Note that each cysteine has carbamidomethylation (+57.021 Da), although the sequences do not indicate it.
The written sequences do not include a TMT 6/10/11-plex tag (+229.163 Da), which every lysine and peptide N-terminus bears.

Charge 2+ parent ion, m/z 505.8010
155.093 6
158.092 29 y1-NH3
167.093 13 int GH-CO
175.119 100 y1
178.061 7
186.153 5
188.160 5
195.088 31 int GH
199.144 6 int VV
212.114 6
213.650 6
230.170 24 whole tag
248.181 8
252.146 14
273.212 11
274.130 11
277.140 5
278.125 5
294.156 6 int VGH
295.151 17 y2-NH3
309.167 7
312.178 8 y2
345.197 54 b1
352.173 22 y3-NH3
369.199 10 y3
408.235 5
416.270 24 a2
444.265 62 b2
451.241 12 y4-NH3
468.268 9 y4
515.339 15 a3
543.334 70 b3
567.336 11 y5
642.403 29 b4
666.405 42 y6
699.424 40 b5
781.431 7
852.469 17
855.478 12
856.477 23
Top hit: DVVVGHR - confident, 99%
Formula: C41[13C]4H76N13[15N]O12
Calculated monoisotopic mass: 1009.5872 Da
Precursor mass error: +0.3 ppm
Intensity explained: 80%
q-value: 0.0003
Source protein: Agrin (Agrn, A2ASQ1)
Residues: 1924-1930
Measured neutral mass: 1009.587 Da
Stretches of unproven order: none

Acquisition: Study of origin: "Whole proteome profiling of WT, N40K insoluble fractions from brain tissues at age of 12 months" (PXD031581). Species: Mus musculus. The sample: run type: fraction series; material: hippocampus; time: 12 months of age; extract: RIPA-insoluble fraction (8 M urea, 2% SDS); tmt mix: wild type and N40K transgenic; fraction: 32. For digestion, trypsin was used. Measured on Q Exactive HF (HCD).